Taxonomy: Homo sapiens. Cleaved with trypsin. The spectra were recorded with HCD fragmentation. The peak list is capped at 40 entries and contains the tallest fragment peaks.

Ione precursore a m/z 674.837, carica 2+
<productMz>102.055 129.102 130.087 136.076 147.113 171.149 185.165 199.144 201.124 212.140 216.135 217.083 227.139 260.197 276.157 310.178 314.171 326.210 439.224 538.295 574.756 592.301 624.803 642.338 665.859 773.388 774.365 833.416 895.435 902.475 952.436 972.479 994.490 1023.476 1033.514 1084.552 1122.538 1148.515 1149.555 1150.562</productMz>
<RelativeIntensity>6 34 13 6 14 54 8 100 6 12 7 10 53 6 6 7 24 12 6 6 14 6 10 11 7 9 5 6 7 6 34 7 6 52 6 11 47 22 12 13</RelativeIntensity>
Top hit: (+42.01)-AIVAGDQNVEYK
Conf.: very high
Explained intensity: 57%
Bond coverage: 7 of 11
Protein match: Four and a half LIM domains protein 1 (FHL1, Q13642)
Protein positions: 107-118
Protein's organism: Homo sapiens
Measured neutral mass: 1347.659 Da
Residues the ladder does not order: A1-I2, G5-N8
Fragment assignments: imm. E 102.055, y1-H2O 129.102, y1-NH3 130.087, imm. Y 136.076, y1 147.113, a2 199.144, b2 227.139, y2 310.178, b3 326.210, y3 439.224, y4 538.295, y8 952.436, y9 1023.476, y10 1122.538